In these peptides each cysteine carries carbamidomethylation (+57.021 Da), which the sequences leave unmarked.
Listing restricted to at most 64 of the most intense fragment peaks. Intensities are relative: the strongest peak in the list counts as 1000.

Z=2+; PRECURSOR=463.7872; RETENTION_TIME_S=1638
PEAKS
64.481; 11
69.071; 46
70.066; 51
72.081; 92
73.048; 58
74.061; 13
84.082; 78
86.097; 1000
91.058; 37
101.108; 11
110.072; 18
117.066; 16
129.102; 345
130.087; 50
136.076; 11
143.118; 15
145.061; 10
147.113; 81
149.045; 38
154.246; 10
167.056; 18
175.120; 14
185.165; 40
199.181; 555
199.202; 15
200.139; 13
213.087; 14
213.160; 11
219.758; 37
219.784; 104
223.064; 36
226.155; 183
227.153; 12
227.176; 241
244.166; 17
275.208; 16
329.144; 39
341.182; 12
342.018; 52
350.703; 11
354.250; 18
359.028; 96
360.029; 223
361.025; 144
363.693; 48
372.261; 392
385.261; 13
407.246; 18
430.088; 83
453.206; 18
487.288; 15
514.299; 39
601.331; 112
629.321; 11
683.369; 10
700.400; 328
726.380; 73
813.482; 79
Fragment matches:
ion	m/z
y1 +K	147.11
y2 +K	275.21
y3 +P	372.26
y4 +D	487.29
y5 +N	601.33
y6 +V	700.40
y6^2	350.70
y7 +L	813.48
y7^2	407.25
b2 +IL	227.18
y1-H2O	129.10
y1-NH3	130.09
y3-H2O	354.25
y6-NH3	683.37
a2	199.18
int. LV-CO	185.17
int. DP	213.09
int. LV	213.16
int. PK	226.16
int. VND	329.14
int. DPK	341.18
imm(P)	70.07
imm(V)	72.08
imm(K-NH3)	84.08
imm(L/I)	86.10
imm(K)	101.11
Rank 1: ILVNDPKK
Probability correct: 99%
Formula: C42H75N11O12 | Theoretical neutral mass: 925.5597 Da | Mass error: +0.2 ppm | Share of listed intensity explained: 74% | Bond coverage: 7 of 7 | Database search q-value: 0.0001 | Organism: Drosophila melanogaster | Neutral mass: 925.560 Da | Order taken from the database: none

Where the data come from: The sample is from Drosophila melanogaster. Recorded for this sample: material: flight muscle. Cleaved with trypsin. Instrument = Q Exactive HF; fragmentation = HCD.